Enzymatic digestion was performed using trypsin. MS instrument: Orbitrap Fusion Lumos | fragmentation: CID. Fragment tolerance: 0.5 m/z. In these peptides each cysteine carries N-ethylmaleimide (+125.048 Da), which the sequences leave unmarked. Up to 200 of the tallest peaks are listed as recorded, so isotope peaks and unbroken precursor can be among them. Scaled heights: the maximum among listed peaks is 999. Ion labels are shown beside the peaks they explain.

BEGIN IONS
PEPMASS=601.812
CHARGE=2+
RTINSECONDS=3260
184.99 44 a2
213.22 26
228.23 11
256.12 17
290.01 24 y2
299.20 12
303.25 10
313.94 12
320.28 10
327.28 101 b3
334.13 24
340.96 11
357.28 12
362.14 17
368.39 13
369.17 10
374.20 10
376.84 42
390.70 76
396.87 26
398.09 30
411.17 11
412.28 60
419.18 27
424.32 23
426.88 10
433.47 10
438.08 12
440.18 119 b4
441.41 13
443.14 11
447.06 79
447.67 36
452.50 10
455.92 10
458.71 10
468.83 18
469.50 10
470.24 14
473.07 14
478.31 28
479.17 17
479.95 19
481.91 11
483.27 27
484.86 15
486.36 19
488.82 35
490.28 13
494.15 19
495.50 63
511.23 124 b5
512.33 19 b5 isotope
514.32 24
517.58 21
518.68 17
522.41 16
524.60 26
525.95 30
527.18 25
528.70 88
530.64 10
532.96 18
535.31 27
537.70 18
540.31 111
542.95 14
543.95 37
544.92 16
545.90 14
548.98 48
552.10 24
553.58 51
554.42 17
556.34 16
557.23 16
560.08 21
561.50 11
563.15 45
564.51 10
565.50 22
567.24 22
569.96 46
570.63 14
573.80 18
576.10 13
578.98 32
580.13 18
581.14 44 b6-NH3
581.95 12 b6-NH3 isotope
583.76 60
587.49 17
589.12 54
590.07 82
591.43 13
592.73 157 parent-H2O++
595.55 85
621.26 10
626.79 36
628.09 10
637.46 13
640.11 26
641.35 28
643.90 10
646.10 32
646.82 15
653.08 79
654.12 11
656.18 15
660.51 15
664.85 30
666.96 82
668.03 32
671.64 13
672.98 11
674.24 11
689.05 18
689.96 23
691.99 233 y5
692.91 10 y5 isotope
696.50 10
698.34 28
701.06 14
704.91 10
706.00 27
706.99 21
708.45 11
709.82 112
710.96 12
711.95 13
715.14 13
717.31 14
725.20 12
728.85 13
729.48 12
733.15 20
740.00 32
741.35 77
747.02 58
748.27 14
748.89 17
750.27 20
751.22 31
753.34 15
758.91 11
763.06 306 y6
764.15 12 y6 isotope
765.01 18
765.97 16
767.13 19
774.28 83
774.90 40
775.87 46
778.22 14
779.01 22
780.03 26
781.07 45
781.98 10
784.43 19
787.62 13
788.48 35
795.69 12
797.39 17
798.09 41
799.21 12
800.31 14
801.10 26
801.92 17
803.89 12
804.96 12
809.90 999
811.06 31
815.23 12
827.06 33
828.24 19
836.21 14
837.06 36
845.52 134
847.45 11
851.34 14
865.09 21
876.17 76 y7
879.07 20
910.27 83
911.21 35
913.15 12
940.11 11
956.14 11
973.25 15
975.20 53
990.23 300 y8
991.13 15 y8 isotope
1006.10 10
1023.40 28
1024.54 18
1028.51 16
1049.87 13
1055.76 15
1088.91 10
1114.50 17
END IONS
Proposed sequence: VINIASWEDR
Confidence in the match: firm, 99%
Mods: none | Theoretical neutral mass: 1201.6091 Da | Explained intensity: 22% | Bond coverage: 5 of 9